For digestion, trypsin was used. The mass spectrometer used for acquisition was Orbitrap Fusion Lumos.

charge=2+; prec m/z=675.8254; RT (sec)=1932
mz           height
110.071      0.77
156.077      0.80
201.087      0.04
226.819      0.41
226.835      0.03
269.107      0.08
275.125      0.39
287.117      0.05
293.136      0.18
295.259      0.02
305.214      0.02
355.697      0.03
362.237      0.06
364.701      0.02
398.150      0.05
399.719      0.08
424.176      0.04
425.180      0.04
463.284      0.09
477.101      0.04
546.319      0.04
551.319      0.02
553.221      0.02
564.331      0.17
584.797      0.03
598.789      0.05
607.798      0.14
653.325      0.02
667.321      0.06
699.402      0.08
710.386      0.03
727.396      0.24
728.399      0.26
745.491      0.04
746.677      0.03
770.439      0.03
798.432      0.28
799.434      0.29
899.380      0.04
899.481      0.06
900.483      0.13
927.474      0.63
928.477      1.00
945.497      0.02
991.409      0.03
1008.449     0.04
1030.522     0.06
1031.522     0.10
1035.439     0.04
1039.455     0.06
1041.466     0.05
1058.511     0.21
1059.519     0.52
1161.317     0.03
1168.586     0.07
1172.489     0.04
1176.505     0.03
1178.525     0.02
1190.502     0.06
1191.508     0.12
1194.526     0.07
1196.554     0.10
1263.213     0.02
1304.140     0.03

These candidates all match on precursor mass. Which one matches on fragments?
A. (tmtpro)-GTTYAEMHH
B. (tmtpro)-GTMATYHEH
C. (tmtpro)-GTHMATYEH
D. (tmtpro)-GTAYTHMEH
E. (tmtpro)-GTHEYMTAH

Option: A; peptide: (tmtpro)-GTTYAEMHH. Matched ions (b and y): 11 for A, 3 for B, 3 for C, 5 for D and 3 for E.

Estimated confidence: 0.99
Annotation: imm. H = 110.071, y1 = 156.077, internal AE = 201.087, internal MH = 269.107, y2-H2O = 275.125, y2 = 293.136, cleaved tag = 305.214, b1 = 362.237, internal EMH = 398.150, y3 = 424.176, b2 = 463.284, b3-H2O = 546.319, y4 = 553.221, b3 = 564.331, a4 = 699.402, b4 = 727.396, a5 = 770.439, b5 = 798.432, b5 iso1 = 799.434, a6 = 899.481, b6 = 927.474, a7 = 1030.522, b7 = 1058.511